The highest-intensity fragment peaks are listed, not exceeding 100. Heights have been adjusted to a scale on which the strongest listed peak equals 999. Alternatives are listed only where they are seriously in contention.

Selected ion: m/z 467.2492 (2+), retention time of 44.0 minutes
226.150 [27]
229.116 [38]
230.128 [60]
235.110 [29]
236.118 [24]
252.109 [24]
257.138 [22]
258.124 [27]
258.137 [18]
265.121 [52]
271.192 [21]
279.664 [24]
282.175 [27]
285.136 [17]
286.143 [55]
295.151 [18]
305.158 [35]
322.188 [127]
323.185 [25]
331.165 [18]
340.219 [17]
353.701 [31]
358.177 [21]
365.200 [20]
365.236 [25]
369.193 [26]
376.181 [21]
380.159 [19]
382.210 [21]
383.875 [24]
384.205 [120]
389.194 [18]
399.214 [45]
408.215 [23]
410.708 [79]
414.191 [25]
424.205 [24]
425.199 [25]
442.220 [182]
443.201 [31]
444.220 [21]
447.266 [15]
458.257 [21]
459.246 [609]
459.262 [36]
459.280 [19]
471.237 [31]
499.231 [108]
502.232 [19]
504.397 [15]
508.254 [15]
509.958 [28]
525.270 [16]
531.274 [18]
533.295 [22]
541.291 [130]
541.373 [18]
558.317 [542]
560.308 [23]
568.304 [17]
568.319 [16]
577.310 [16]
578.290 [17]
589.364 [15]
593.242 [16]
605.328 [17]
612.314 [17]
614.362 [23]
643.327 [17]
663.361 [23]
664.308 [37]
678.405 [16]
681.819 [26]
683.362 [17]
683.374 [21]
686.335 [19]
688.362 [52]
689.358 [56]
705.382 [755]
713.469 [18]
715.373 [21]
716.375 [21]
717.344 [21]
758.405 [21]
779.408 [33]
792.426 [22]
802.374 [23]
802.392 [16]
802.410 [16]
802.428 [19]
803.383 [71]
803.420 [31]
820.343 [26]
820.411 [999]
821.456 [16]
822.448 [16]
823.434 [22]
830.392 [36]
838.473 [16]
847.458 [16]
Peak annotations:
| m/z | ion |
|---|---|
| 322.19 | y2 |
| 459.25 | y3 |
| 558.32 | y4 |
| 279.66 | y4++ |
| 705.38 | y5 |
| 820.41 | y6 |
| 410.71 | y6++ |
| 229.12 | b2 |
| 376.18 | b3 |
| 612.31 | b5 |
| 305.16 | y2-NH3 |
| 442.22 | y3-NH3 |
| 541.29 | y4-NH3 |
| 688.36 | y5-NH3 |
| 802.39 | y6-H2O |
| 803.38 | y6-NH3 |
| 358.18 | b3-H2O |
| 257.14 | HF-CO internal |
| 285.14 | HF internal |
| 384.21 | FVH internal |
| 499.23 | DFVH internal |
| 531.27 | FVHF internal |
Suggested sequence: IDFVHFR
How sure: 98%
Monoisotopic mass: 932.4868 Da
Mass error: -3.2 ppm
Explained intensity: 68%
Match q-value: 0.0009
Neutral mass: 932.484 Da

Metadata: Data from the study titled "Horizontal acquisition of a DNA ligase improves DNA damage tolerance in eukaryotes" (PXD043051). The sample derives from Adineta vaga. Proteolysis was carried out with trypsin. Measured on timsTOF Pro.